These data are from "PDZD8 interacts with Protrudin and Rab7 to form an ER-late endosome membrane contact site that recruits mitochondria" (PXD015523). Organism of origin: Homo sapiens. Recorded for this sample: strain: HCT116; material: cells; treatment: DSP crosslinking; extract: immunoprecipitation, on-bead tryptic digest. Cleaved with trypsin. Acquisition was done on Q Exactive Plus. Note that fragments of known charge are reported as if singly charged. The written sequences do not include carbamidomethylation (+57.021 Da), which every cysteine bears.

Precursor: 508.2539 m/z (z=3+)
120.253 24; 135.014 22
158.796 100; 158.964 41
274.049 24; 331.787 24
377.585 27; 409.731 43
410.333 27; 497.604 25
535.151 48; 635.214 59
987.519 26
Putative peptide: EFMKQHYLSPSR (possible)
Labelled peaks: 987.519 = y8+